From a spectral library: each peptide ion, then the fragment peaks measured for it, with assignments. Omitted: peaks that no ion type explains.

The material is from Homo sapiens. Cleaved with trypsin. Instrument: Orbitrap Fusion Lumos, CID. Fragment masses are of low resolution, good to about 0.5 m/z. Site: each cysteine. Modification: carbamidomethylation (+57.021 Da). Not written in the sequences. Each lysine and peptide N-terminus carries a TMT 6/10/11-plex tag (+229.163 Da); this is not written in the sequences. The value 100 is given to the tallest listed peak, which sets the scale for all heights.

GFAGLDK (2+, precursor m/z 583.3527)
259.24	1	a1
287.25	7	b1
359.24	2	y1-17
376.28	93	y1
406.33	7	a2
434.30	17	b2
435.15	2	b2 iso1
477.32	6	a3
491.38	14	y2
505.29	21	b3
506.32	1	b3 iso1
562.36	9	b4
574.41	17	prec-18(2+)
604.43	5	y3
647.47	4	a5
661.43	20	y4
675.43	11	b5
732.49	19	y5
790.54	100	b6
879.59	10	y6
Estimated probability: 99%

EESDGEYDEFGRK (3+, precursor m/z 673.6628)
359.21	8	b1
368.95	40	y4(2+)
376.25	19	y1
377.28	6	y1 iso1
433.50	100	y5(2+)
488.28	11	b2
490.95	4	y6(2+)
572.57	76	y7(2+)
665.27	33	y9(2+)
668.06	15	prec-18(3+)
690.34	47	b4
691.33	24	b4 iso1
766.77	21	y11(2+)
876.42	23	b6
877.37	17	b6 iso1
1154.53	27	b8
1283.53	5	b9
Estimated probability: 99%

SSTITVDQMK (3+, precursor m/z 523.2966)
360.41	13	b5(2+)
376.28	100	y1 or a2
401.02	53	b6-18(2+)
410.03	21	b6(2+)
425.45	9	y5(2+)
467.53	13	b7(2+)
507.35	35	y2
597.19	38	b9(2+)
618.38	15	b4
635.46	8	y3
719.49	15	b5
750.42	7	y4
818.61	12	b6
Estimated probability: 99%

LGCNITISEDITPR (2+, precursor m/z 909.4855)
343.26	6	b1
373.21	3	y3
468.36	7	y4-18
486.38	48	y4
532.35	3	a3
560.40	5	b3
601.37	12	y5
602.40	4	y5 iso1
674.40	12	b4
730.49	2	y6
759.51	10	a5
787.53	16	b5
817.50	16	y7
870.54	4	b6-18
888.54	19	b6
900.73	23	prec-18(2+)
930.57	9	y8
983.70	7	b7-18
1001.63	18	b7
1031.59	20	y9
1088.68	6	b8
1144.67	7	y10
1199.69	3	b9-18
1217.71	15	b9
1258.72	7	y11
1315.77	2	b10-17
1332.74	100	b10
1333.86	3	b10 iso1
1418.79	6	y12
1445.83	12	b11
1475.77	28	y13
1476.68	3	y13 iso1
1528.84	3	b12-18
1546.84	15	b12
Estimated probability: 99%

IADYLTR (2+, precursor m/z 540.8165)
175.15	5	y1
259.13	5	y2-17
315.29	5	a1
343.29	7	b1
389.30	1	y3
414.33	3	b2
529.32	100	b3
530.16	4	b3 iso1
531.93	16	prec-18(2+)
534.40	3	y4-18
552.35	86	y4
553.49	2	y4 iso1
667.34	3	y5
692.50	11	b4
738.40	13	y6
805.54	20	b5
888.51	4	b6-18
906.52	12	b6
Estimated probability: 99%